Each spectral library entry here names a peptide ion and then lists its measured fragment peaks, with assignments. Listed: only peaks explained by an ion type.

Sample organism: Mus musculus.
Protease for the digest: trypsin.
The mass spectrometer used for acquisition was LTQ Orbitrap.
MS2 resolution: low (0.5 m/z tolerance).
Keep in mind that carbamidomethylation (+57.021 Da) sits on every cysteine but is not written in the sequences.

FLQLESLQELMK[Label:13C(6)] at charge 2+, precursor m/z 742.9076
284.35 1452 (y2), 389.22 2001 (b3), 397.24 1296 (y3), 502.37 1194 (b4), 526.33 3545 (y4), 603.85 3907 (y10-H2O++),
613.23 2019 (b5-H2O or y10++), 631.41 5274 (b5), 632.38 1762 (b5 13C), 654.42 3030 (y5), 655.38 1067 (y5 13C), 700.45 1090 (b6-H2O),
718.43 1652 (b6), 734.18 6280 (parent-H2O++), 767.56 2165 (y6), 854.44 10000 (y7), 855.55 2181 (y7 13C), 959.49 888 (b8),
983.59 6860 (y8), 984.69 3158 (y8 13C), 1088.60 837 (b9), 1096.54 3289 (y9), 1224.72 1231 (y10), 1225.73 1095 (y10 13C),
1315.62 1189 (b11-NH3)
Probability correct: 0.99

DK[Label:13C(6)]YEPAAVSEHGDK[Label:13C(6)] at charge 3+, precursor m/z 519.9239
320.36 374 (b5++), 325.20 440 (y3), 339.57 1172 (y10+++ or y6++), 389.20 2015 (y7++), 391.24 894 (b7++), 395.23 391 (b3-H2O),
413.39 478 (b3), 424.89 1257 (y8++), 440.67 509 (b8++), 460.42 379 (y9++), 462.27 834 (y4), 481.73 10000 (y13+++),
484.50 650 (b9++), 508.94 8291 (y10++), 542.42 500 (b4), 573.45 1285 (y11++), 591.45 749 (y5), 655.06 9707 (y12++),
678.37 6421 (y6), 679.43 1169 (y6 13C), 703.29 1917 (b13++), 710.36 1212 (b6), 777.44 2020 (y7), 778.44 530 (y7 13C),
781.42 2710 (b7), 782.41 820 (b7 13C), 848.35 1139 (y8), 849.43 380 (y8 13C), 880.51 446 (b8)
Probability correct: 0.99

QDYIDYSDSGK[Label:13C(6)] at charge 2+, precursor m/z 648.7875
390.09 204 (b3-NH3), 407.38 218 (b3), 499.46 823 (y5), 503.18 366 (b4-NH3), 617.30 323 (b5-H2O), 618.19 541 (b5-NH3),
639.80 10000 (parent-H2O++), 662.44 889 (y6), 777.29 2075 (y7), 781.34 258 (b6-NH3), 890.52 533 (y8), 1053.47 249 (y9)
Probability correct: 0.99